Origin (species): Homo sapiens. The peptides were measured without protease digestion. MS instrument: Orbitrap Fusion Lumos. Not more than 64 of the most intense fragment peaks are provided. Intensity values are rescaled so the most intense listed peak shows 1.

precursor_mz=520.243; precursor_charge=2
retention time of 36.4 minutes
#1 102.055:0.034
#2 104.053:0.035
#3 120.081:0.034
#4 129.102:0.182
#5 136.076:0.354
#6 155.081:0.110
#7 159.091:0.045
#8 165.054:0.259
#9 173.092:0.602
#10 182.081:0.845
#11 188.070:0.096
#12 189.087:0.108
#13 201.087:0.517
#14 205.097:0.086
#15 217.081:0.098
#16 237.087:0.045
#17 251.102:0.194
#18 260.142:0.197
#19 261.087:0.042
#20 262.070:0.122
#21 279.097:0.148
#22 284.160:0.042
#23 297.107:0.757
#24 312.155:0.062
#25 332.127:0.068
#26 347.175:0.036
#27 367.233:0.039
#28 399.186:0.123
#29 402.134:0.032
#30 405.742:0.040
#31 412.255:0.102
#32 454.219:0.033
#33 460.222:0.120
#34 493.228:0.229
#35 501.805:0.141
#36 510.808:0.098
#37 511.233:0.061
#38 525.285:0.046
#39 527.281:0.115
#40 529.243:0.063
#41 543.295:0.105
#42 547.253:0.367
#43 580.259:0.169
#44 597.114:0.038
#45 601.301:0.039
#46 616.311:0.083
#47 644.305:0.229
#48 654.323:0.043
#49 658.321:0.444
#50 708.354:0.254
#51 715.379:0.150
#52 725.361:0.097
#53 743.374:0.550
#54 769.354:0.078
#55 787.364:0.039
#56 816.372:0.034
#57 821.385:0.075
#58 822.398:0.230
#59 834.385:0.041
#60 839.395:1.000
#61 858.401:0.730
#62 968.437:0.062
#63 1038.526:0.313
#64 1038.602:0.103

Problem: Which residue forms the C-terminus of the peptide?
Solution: It is tyrosine (Y).

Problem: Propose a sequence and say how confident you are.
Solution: {"AEMKSPVDY": "almost certain, 99%"}

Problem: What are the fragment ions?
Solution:
| m/z | ion |
|---|---|
| 102.055 | imm(E) |
| 104.053 | imm(M) |
| 136.076 | imm(Y) |
| 173.092 | a2 |
| 182.081 | y1 |
| 201.087 | b2 |
| 260.142 | int(MK) |
| 279.097 | y2-H2O |
| 284.160 | int(SPV) |
| 297.107 | y2 |
| 312.155 | int(PVD) |
| 332.127 | b3 |
| 347.175 | int(MKS) |
| 399.186 | int(SPVD) |
| 412.255 | int(KSPV) |
| 460.222 | b4 |
| 493.228 | y4 |
| 511.233 | p-H2O^2 |
| 529.243 | b5-H2O |
| 547.253 | b5 |
| 580.259 | y5 |
| 616.311 | a6 |
| 644.305 | b6 |
| 708.354 | y6 |
| 715.379 | a7 |
| 725.361 | b7-H2O |
| 743.374 | b7 |
| 821.385 | y7-H2O |
| 839.395 | y7 |
| 858.401 | b8 |
| 968.437 | y8 |

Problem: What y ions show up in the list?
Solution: y1, y2, y4, y5, y6, y7 and y8.

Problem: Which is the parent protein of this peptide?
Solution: YTH domain-containing family protein 1 (YTHDF1, Q9BYJ9), residues 450 to 458.